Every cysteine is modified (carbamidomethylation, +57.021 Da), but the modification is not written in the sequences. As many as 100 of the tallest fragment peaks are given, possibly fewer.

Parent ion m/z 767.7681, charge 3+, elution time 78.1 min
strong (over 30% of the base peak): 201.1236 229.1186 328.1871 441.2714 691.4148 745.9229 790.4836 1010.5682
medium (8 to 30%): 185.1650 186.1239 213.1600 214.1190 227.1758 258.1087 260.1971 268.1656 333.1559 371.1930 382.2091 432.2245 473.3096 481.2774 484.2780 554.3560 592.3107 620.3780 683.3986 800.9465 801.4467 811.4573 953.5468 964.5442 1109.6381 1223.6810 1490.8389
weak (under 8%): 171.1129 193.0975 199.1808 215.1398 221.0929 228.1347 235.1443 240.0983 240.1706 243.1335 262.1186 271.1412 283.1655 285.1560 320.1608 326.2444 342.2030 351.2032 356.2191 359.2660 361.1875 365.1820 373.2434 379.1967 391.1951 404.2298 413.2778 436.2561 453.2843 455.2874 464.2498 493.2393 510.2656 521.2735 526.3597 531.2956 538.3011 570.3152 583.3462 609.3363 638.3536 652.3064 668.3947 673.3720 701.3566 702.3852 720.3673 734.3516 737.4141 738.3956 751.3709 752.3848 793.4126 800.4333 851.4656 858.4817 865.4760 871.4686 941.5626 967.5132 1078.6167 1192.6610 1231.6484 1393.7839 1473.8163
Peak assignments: y2 +IK = 260.1971 | y3 +V = 359.2660 | y4 +N = 473.3096 | y5 +F = 620.3780 | y6 +A = 691.4148 | y7 +V = 790.4836 | y8 +Y = 953.5468 | y9 +G = 1010.5682 | y10 +V = 1109.6381 | y11 +N = 1223.6810 | y13 +GL = 1393.7839 | y14 +P = 1490.8389 | y14 2+ = 745.9229 | b2 +DI = 229.1186 | b3 +V = 328.1871 | b4 +L = 441.2714 | b5 +L = 554.3560 | b6 +E = 683.3986 | b7 +Q = 811.4573 | b10 +PGL = 1078.6167 | b11 +N = 1192.6610 | y14-NH3 = 1473.8163 | y14-NH3 2+ = 737.4141 | y15-NH3 2+ = 801.4467 | y16-H2O 2+ = 865.4760 | a2 = 201.1236 | a4 = 413.2778 | a5 = 526.3597 | int GL = 171.1129 | int IV-CO = 185.1650 | int NV-CO = 186.1239 | int GY-CO = 193.0975 | int LL-CO = 199.1808 | int IV = 213.1600 | int NV = 214.1190 | int LE-CO = 215.1398 | int GY = 221.0929 | int LL = 227.1758 | int LN = 228.1347 | int EQ-H2O = 240.0983 | int LE = 243.1335 | int EQ = 258.1087 | int FN = 262.1186 | int PGL = 268.1656 | int NVG = 271.1412 | int GLN = 285.1560 | int VGY = 320.1608 | int IVL = 326.2444 | int AFN = 333.1559 | int LLE = 356.2191 | int FNV = 361.1875 | int LEQ = 371.1930 | int PGLN = 382.2091 | int GYVA = 391.1951 | int VAFN = 432.2245 | int VLLE = 455.2874 | int PGLNV = 481.2774 | int LLEQ = 484.2780 | int PGLNVG = 538.3011
Rank 1: DIVLLEQPGLNVGYVAFNVIK
Chance of being right: 0.99
Calculated monoisotopic mass: 2300.2780 Da | Error: +1.9 ppm | Bond coverage: 17 of 20 | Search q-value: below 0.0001 | From protein: ABC transporter substrate-binding protein (GPY51_08030, A0A6L9JHH2) | Protein's organism: Photorhabdus laumondii

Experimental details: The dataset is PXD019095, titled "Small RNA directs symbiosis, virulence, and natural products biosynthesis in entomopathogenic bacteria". The sample derives from Photorhabdus laumondii. Protease: trypsin. Mass spectrometer: Q Exactive.